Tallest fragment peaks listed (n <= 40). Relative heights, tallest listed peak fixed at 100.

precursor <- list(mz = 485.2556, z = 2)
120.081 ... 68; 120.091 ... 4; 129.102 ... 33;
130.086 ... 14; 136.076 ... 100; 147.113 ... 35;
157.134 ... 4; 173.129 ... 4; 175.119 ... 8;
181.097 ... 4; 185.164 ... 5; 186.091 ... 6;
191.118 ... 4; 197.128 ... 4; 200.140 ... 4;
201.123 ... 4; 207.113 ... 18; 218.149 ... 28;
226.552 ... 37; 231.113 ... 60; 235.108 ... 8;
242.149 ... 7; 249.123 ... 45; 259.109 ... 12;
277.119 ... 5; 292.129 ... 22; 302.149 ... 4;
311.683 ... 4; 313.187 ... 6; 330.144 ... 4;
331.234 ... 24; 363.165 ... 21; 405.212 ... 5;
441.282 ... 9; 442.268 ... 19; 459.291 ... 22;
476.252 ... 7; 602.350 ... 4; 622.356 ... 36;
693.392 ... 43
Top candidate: EFAYQLAK
Reliability: 99%
Modifications: none
Chemical formula: C46H68N10O13
Calculated mass: 968.4967 Da
Backbone bonds with an ion: 6 of 7
Taxon: Fervidobacterium changbaicum
Order not shown by the fragments: E1-F2
Identified fragments:
mz,ion
120.081,immonium F
129.102,y1-H2O
130.086,y1-NH3
136.076,immonium Y
147.113,y1
200.140,y2-H2O
201.123,y2-NH3
207.113,AY-CO internal
218.149,y2
235.108,AY internal
242.149,QL internal
249.123,a2
259.109,b2-H2O
277.119,b2
292.129,YQ internal
311.683,y5++
313.187,QLA internal
330.144,b3-H2O
331.234,y3
363.165,AYQ internal
405.212,YQL internal
441.282,y4-H2O
442.268,y4-NH3
459.291,y4
476.252,precursor-H2O++
622.356,y5
693.392,y6

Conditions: The sample is from Fervidobacterium changbaicum. Conditions of this sample: strain: CBS-1; genome: CP026721. The peptides come from proteins digested with trypsin. The instrument was Orbitrap Exploris 480.